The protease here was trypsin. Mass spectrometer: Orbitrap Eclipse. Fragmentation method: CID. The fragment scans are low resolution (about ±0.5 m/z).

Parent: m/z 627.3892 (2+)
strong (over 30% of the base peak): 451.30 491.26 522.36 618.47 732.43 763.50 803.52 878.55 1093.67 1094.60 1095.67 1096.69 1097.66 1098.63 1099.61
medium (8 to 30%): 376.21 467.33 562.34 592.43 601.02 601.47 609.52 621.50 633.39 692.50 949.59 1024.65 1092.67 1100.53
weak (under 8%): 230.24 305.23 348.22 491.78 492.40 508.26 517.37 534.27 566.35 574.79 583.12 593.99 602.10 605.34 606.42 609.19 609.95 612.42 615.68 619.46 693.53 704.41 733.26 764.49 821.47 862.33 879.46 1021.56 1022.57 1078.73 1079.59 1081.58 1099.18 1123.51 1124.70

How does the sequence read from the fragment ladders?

Precursor m/z 627.3892, charge 2+, neutral mass 1252.764 Da.

We read the y series from the C-terminus, starting from water plus a proton (19.018):
y1 451.30: +432.28 = K(+304.21)
y2 522.36: +71.06 = A
y3 621.50: +99.14 = V
y4 692.50: +71.00 = A
y5 763.50: +71.00 = A
y6 878.55: +115.05 = D
Last y ion to MH+: 375.22 = A with the terminal +304.21

b series read N-terminus first; origin at a proton (1.007):
b1 376.21: +375.20 = A with the terminal +304.21
b2 491.26: +115.05 = D
b3 562.34: +71.08 = A
b4 633.39: +71.05 = A
b5 732.43: +99.04 = V
b6 803.52: +71.09 = A
From the final b ion to the full peptide (MH+, water subtracted): 432.24 = K(+304.21)

Calculated mass 1252.764 Da; matched peptide (tmtpro)-ADAAVAK(tmtpro).

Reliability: confident
Assignments:
763.50: y5
491.26: b2
522.36: y2
732.43: b5
618.47: precursor-H2O++
878.55: y6
451.30: y1
803.52: b6
562.34: b3
692.50: y4
621.50: y3
633.39: b4
376.21: b1
764.49: y5 iso1
733.26: b5 iso1
704.41: a5
879.46: y6 iso1
693.53: y4 iso1
348.22: a1
605.34: a4
534.27: a3